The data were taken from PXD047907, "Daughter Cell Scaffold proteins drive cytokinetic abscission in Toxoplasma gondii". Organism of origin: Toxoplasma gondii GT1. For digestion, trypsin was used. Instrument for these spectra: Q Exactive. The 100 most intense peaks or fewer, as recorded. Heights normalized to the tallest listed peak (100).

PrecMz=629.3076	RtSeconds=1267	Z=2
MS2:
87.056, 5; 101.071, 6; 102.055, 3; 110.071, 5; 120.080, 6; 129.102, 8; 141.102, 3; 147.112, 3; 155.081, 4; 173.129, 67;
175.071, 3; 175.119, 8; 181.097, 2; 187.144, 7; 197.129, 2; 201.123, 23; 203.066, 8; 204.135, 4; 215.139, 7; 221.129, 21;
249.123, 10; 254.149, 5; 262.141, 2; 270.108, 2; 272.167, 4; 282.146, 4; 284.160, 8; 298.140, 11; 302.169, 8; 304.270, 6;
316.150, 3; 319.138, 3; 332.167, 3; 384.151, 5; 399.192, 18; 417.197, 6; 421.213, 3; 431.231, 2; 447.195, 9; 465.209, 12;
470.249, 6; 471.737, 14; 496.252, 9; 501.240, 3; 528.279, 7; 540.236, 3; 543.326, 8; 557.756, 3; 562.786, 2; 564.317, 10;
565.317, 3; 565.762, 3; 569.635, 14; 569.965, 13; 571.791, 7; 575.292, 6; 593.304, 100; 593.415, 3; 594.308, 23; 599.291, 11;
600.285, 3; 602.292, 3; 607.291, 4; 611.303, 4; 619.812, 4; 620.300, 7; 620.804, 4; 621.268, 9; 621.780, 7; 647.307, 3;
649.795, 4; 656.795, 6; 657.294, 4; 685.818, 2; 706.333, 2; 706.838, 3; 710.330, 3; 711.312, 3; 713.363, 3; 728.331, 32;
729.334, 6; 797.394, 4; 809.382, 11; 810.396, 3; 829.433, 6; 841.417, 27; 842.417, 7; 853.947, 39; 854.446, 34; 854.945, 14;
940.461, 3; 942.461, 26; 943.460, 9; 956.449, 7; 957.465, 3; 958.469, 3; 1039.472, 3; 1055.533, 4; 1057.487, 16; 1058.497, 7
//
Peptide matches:
  TVTFTDPPHDK: very strong
Mods: none
Elemental formula: C56H84N14O19
Source protein: Inhibitor of cysteine protease 1 (TGGT1_257380, S7UZE3)
Observed mass: 1256.601 Da
Order not fixed by the main ion series: T1-V2, T5-D6
Fragment matches:
y1: 147.11
y2: 262.14
y3: 399.19
y4: 496.25
y5: 593.30
y7: 809.38
y8: 956.45
y9: 1057.49
b2: 201.12
b3: 302.17
y1-H2O: 129.10
y5-H2O: 575.29
y9-H2O: 1039.47
b3-H2O: 284.16
b4-H2O: 431.23
b6-H2O: 647.31
b8-H2O: 841.42
a2: 173.13
parent-H2O++: 620.30
internal-TF-CO: 221.13
internal-TF: 249.12
internal-DPPH: 447.20
H immonium: 110.07
F immonium: 120.08
y5 isotope: 594.31
parent-H2O++ isotope: 620.80
b8-H2O isotope: 842.42
y9 isotope: 1058.50